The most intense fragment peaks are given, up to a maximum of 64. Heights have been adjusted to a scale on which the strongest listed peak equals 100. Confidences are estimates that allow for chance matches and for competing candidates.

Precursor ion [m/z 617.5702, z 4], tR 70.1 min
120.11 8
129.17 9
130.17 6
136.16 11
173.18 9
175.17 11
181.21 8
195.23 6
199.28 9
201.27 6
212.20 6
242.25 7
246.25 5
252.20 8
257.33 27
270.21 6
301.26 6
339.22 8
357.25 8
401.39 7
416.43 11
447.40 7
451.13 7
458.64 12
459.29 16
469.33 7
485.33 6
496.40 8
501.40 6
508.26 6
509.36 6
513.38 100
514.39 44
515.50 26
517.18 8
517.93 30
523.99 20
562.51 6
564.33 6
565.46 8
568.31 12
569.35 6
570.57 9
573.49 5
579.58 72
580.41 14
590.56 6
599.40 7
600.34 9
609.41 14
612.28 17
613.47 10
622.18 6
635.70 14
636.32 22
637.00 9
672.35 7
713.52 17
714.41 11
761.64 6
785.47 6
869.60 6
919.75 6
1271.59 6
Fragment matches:
  175.17 y1
  246.25 y2
  416.43 y4
  513.38 y5
  257.33 y5++
  713.52 y7
  599.40 y12++
  195.23 b2
  469.33 b4
  401.39 b7++
  458.64 b8++
  579.58 b10++
  635.70 b11++
  496.40 y5-NH3
  590.56 y12-H2O++
  120.11 immonium F
  514.39 y5 13C
Candidates:
1) GHHHNFADLQIPTASQTVPGIAR (very strong)
Mods: none
Share of listed intensity explained: 45%
Bonds covered: 11 of 22

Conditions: The origin of the sample is Salmonella phage SPN3US. The sample: material: cells; medium: M9CA medium with glucose. Protein digestion was performed with trypsin. Recorded on Orbitrap Fusion Lumos. Fragment tolerance: 0.5 m/z.